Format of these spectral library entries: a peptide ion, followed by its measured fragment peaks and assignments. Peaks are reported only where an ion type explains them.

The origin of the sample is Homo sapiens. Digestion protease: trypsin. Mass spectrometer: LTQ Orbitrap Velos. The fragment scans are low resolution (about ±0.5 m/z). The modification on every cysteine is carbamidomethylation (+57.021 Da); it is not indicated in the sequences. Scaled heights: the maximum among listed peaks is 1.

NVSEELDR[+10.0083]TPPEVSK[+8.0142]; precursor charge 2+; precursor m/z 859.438
m/z=850.6, I=1.00 (prec-H2O++)
m/z=664.3, I=0.82 (y6)
m/z=1054.4, I=0.81 (b9)
m/z=931.4, I=0.73 (y8)
m/z=752.7, I=0.55 (y13++)
m/z=953.4, I=0.37 (b8)
m/z=1377.5, I=0.36 (b12)
m/z=1476.6, I=0.35 (b13)
m/z=665.3, I=0.34 (y6 M+1)
m/z=1055.4, I=0.31 (b9 M+1)
m/z=1477.6, I=0.30 (b13 M+1)
m/z=932.5, I=0.27 (y8 M+1)
m/z=765.4, I=0.23 (y7)
m/z=1378.6, I=0.23 (b12 M+1)
m/z=787.3, I=0.23 (b7)
m/z=1046.5, I=0.20 (y9)
m/z=1037.4, I=0.17 (b9-NH3)
m/z=1504.6, I=0.16 (y13)
m/z=341.2, I=0.15 (y3)
m/z=646.4, I=0.15 (y6-H2O)
m/z=1159.5, I=0.14 (y10)
m/z=567.3, I=0.14 (y5)
m/z=1036.4, I=0.14 (b9-H2O)
m/z=1505.6, I=0.12 (y13 M+1)
m/z=1288.6, I=0.10 (y11)
m/z=1564.6, I=0.10 (b14 M+1)
m/z=954.4, I=0.09 (b8 M+1)
m/z=1563.6, I=0.09 (b14)
m/z=580.4, I=0.08 (y10++)
m/z=913.5, I=0.08 (y8-H2O)
m/z=1160.6, I=0.07 (y10 M+1)
m/z=1459.6, I=0.07 (b13-NH3)
m/z=542.2, I=0.07 (b5-NH3)
Assignment confidence: very strong, 99%

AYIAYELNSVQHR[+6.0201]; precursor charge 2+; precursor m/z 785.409
m/z=776.0, I=1.00 (prec-H2O++)
m/z=746.3, I=0.82 (y6)
m/z=668.4, I=0.80 (y11++)
m/z=859.4, I=0.76 (y7)
m/z=988.4, I=0.72 (y8)
m/z=611.9, I=0.68 (y10++)
m/z=1151.5, I=0.59 (y9)
m/z=632.3, I=0.46 (y5)
m/z=446.2, I=0.37 (y3)
m/z=1222.5, I=0.36 (y10)
m/z=711.2, I=0.34 (b6)
m/z=1152.4, I=0.31 (y9 M+1)
m/z=989.4, I=0.30 (y8 M+1)
m/z=576.4, I=0.28 (y9++)
m/z=747.3, I=0.25 (y6 M+1)
m/z=545.3, I=0.23 (y4)
m/z=860.4, I=0.22 (y7 M+1)
m/z=348.1, I=0.21 (b3)
m/z=1223.4, I=0.19 (y10 M+1)
m/z=419.2, I=0.18 (b4)
m/z=824.3, I=0.17 (b7)
m/z=318.2, I=0.16 (y2)
m/z=712.3, I=0.14 (b6 M+1)
m/z=1389.5, I=0.11 (b12)
m/z=842.4, I=0.10 (y7-NH3)
m/z=971.4, I=0.09 (y8-NH3)
m/z=582.2, I=0.09 (b5)
m/z=1106.4, I=0.08 (b10-H2O)
m/z=567.4, I=0.08 (y9-H2O++)
m/z=1025.3, I=0.08 (b9)
m/z=235.0, I=0.08 (b2)
m/z=1134.4, I=0.08 (y9-NH3)
m/z=447.3, I=0.07 (y3 M+1)
m/z=1390.6, I=0.07 (b12 M+1)
m/z=1335.6, I=0.06 (y11)
m/z=938.5, I=0.06 (b8)
m/z=428.2, I=0.05 (y3-H2O)
m/z=1252.5, I=0.05 (b11)
Assignment confidence: very strong, 99%